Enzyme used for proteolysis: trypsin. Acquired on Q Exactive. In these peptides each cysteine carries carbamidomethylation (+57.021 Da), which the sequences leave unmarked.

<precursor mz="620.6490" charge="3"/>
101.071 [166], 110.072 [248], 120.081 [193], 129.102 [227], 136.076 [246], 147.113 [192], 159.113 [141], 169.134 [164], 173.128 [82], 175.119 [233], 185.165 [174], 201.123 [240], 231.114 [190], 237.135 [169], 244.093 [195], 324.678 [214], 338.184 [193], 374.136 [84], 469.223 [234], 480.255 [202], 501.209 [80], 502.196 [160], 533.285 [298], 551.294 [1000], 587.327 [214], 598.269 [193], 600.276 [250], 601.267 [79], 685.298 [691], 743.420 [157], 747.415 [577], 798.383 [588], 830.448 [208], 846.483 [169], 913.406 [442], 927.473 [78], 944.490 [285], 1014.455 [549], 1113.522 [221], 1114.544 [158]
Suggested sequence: VHTAAAPVVTDLGE(me)M(ox)YR (prob. 85%)
PTMs: methylation on E14 and oxidation on M15
Molecular formula: C81H130N22O26S
Theoretical neutral mass: 1858.9247 Da
Bond coverage: 11 of 16
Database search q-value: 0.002
Residues the ladder does not order: V1-H2, G13-Y16
Assignments:
m/z 175.119: y1
m/z 685.298: y5
m/z 798.383: y6
m/z 913.406: y7
m/z 1014.455: y8
m/z 1113.522: y9
m/z 237.135: b2
m/z 338.184: b3
m/z 480.255: b5
m/z 551.294: b6
m/z 324.678: b7++
m/z 747.415: b8
m/z 846.483: b9
m/z 533.285: b6-H2O
m/z 173.128: int. VT-CO
m/z 201.123: int. VT
m/z 110.072: Imm-H
m/z 136.076: Imm-Y